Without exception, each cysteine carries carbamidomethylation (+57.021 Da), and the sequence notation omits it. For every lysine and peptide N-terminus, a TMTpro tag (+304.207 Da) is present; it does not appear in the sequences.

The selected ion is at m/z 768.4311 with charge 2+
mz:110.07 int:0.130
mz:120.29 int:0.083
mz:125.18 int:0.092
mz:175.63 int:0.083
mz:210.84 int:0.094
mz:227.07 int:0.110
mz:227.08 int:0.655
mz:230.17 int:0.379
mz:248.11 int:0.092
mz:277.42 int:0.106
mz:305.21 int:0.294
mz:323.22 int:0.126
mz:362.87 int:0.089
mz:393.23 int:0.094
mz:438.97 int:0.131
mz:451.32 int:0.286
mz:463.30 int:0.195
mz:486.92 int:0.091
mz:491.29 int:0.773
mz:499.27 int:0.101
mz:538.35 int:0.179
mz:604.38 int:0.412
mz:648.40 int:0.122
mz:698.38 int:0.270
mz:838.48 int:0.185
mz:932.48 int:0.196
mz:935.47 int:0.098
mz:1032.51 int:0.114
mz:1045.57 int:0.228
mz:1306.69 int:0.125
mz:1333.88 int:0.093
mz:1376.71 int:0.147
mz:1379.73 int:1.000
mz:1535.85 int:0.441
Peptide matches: {"WIYACSK": "secure"}
Formula: C59[13C]14H112N12[15N]4O17S
Calculated monoisotopic mass: 1534.8463 Da
Matched intensity: 45%
Bonds covered: 5 of 6
Order not fixed by the main ion series: Y3-A4
Fragment ions:
mz:110.07 int:0.130 [unknown]
mz:120.29 int:0.083 [unknown]
mz:125.18 int:0.092 [unknown]
mz:175.63 int:0.083 [unknown]
mz:210.84 int:0.094 [unknown]
mz:227.07 int:0.110 [unknown]
mz:227.08 int:0.655 [unknown]
mz:230.17 int:0.379 [unknown]
mz:248.11 int:0.092 [unknown]
mz:277.42 int:0.106 [unknown]
mz:305.21 int:0.294 [whole tag]
mz:323.22 int:0.126 [unknown]
mz:362.87 int:0.089 [unknown]
mz:393.23 int:0.094 [unknown]
mz:438.97 int:0.131 [unknown]
mz:451.32 int:0.286 [y1]
mz:463.30 int:0.195 [a1]
mz:486.92 int:0.091 [unknown]
mz:491.29 int:0.773 [b1]
mz:499.27 int:0.101 [unknown]
mz:538.35 int:0.179 [y2]
mz:604.38 int:0.412 [b2]
mz:648.40 int:0.122 [unknown]
mz:698.38 int:0.270 [y3]
mz:838.48 int:0.185 [b4]
mz:932.48 int:0.196 [y5]
mz:935.47 int:0.098 [unknown]
mz:1032.51 int:0.114 [unknown]
mz:1045.57 int:0.228 [y6]
mz:1306.69 int:0.125 [unknown]
mz:1333.88 int:0.093 [unknown]
mz:1376.71 int:0.147 [unknown]
mz:1379.73 int:1.000 [unknown]
mz:1535.85 int:0.441 [precursor]

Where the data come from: Digestion of the proteins employed trypsin. Instrument: Orbitrap Exploris 480. Fragment peaks have been charge-reduced to 1+ wherever their charge could be determined.